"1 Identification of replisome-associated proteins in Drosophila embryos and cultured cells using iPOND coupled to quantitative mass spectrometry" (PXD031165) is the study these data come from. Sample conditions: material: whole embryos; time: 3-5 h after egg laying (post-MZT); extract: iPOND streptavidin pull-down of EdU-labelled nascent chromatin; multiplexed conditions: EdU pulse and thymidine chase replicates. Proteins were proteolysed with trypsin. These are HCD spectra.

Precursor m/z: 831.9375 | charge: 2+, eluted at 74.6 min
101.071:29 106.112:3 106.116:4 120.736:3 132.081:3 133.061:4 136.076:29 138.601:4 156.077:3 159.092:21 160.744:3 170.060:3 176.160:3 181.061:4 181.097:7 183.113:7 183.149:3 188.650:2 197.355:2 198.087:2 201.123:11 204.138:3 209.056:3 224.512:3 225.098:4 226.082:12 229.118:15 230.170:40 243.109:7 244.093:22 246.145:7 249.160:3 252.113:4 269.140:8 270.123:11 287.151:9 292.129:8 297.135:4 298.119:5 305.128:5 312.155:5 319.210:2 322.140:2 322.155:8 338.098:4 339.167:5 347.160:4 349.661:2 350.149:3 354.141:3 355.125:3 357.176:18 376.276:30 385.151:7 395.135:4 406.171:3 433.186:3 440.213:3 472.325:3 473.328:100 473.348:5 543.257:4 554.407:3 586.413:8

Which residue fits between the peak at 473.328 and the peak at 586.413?
For a gap of 113.085, the match is leucine or isoleucine (L/I), with residue mass 113.084.

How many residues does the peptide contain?
The peptide is 11 residues long.

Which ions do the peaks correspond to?
y1+ +K[+229.1629]: 376.276
y2+ +P: 473.328
y3+ +L: 586.413
b2+ +LD: 229.118
b3+ +Q: 357.176
b4+ +W: 543.257
b3-H2O+: 339.167
a2+: 201.123
int(QN): 243.109
int(DQ): 244.093
int(YQ): 292.129
int(WY-CO): 322.155
int(WY): 350.149
int(YQN): 406.171
Q immonium: 101.071
Y immonium: 136.076
W immonium: 159.092
intact tag: 230.170

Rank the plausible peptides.
LDQWYQNELPK[+229.1629] (99%)

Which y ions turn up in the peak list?
y1, y2 and y3.